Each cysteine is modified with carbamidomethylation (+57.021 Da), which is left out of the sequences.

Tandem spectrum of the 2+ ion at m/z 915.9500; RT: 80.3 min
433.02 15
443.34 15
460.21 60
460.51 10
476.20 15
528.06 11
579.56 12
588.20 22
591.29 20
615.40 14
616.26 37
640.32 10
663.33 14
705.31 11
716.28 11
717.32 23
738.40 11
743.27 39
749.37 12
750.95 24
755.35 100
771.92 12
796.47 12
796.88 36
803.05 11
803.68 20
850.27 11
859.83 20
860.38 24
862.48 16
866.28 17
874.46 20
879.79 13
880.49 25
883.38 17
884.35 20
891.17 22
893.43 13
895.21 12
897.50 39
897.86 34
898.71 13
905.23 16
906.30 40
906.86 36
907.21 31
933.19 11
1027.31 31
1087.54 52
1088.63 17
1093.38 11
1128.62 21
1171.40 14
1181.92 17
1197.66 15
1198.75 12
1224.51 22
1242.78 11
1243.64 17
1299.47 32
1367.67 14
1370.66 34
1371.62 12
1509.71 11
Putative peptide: YGTPIGGGTFYTGVANQK
Confidence: very high
Next best: none in contention
Calculated monoisotopic mass: 1829.8948 Da; Error: -5.1 ppm; Explained intensity: 31%; Backbone bonds with an ion: 9 of 17
Peak annotations: 460.21 [y4], 616.26 [y6], 717.32 [y7], 755.35 [y15²⁺], 862.48 [y8-H2O], 880.49 [y8], 906.86 [prec-H2O²⁺], 1027.31 [y9], 1128.62 [y10], 1224.51 [y12-H2O], 1242.78 [y12], 1299.47 [y13], 1509.71 [y15]

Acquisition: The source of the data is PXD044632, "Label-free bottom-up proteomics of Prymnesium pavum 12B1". The biological material was derived from Prymnesium parvum. Recorded for this sample: strain: 12B1; material: lyophilized cell pellet; extract: tryptic peptides (urea/SDS lysate). Protease: trypsin. Note that the data were acquired on Orbitrap Fusion with CID fragmentation. Fragment tolerance: 0.5 m/z.